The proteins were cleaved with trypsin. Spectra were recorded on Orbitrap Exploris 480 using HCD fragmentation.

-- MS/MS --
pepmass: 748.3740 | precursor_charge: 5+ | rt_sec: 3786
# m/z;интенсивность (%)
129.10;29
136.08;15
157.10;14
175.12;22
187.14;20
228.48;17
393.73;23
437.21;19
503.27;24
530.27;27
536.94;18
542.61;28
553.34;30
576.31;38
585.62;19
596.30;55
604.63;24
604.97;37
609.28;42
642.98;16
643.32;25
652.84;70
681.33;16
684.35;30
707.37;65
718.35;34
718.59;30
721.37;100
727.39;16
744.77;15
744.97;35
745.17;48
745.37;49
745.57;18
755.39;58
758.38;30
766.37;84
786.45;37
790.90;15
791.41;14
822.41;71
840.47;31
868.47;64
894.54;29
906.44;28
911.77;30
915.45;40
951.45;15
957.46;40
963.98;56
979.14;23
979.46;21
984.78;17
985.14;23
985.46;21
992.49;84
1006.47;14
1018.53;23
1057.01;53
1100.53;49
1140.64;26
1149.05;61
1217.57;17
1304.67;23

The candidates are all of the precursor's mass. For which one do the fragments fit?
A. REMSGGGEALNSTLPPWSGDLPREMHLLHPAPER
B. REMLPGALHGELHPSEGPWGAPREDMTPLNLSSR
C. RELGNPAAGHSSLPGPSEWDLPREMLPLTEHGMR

The answer is B. Matched b and y ions by option: 1 for A, 30 for B and 1 for C.

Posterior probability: 99%
What each peak is:
721.37 → b13^2
766.37 → y21^3
992.49 → y18^2
822.41 → y15^2
652.84 → b12^2
868.47 → b8
1149.05 → y21^2
755.39 → b7
963.98 → y17^2
596.30 → b11^2
1057.01 → y19^2
1100.53 → y20^2
745.37 → p-NH3^5+2i
745.17 → p-NH3^5+i
957.46 → y26^3
915.45 → y16^2
576.31 → y5
786.45 → y7
604.97 → b17^3+i
744.97 → p-NH3^5
911.77 → y25^3
684.35 → b6
758.38 → y13^2
906.44 → b17^2
542.61 → b15^3
530.27 → b4
643.32 → y17^3+i
503.27 → b9^2
604.63 → b17^3
1018.53 → y9
393.73 → y7^2
1304.67 → b12
175.12 → y1
437.21 → int. LHGE
585.62 → b16^3
745.57 → p-NH3^5+3i
642.98 → y17^3
727.39 → a7
744.77 → p-H2O^5